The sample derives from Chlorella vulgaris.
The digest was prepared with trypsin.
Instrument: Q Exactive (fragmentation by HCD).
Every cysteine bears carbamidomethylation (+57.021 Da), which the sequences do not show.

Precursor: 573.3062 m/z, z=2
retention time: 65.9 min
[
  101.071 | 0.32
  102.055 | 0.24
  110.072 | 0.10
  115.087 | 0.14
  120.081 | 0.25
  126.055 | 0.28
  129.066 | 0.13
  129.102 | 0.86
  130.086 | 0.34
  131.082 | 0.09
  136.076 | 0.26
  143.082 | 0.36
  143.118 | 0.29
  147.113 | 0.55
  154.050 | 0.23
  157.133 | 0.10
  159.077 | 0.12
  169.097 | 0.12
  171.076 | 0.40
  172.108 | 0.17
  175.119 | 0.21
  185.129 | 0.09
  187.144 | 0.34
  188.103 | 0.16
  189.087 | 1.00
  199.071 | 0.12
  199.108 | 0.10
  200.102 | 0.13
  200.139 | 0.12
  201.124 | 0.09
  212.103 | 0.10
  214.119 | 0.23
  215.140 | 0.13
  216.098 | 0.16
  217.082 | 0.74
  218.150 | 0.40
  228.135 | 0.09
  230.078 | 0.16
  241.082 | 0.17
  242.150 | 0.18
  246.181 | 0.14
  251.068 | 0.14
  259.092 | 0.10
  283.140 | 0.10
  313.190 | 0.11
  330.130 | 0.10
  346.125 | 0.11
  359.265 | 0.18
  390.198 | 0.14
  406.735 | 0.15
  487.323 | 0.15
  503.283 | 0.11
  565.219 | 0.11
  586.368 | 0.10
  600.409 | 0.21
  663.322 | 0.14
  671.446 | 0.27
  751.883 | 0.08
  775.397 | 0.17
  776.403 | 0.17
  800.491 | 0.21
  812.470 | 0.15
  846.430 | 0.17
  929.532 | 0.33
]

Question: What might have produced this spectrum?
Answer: SEEEALQLVK
ID confidence: confident, 99%
Runners-up: nothing close

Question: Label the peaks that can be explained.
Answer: 147.113 y1 | 246.181 y2 | 359.265 y3 | 487.323 y4 | 600.409 y5 | 671.446 y6 | 800.491 y7 | 929.532 y8 | 217.082 b2 | 346.125 b3 | 129.102 y1-H2O | 130.086 y1-NH3 | 199.071 b2-H2O | 189.087 a2 | 313.190 int(ALQ) | 330.130 int(EEA) | 101.071 imm Q | 102.055 imm E
Further peaks fit a co-eluting peptide: NTDNLADKASNALGDAK (3+, m/z 573.28): 216.098 b2 | 218.150 y2 | 390.198 y4 | 503.283 y5 | 775.397 y8 | 846.430 y9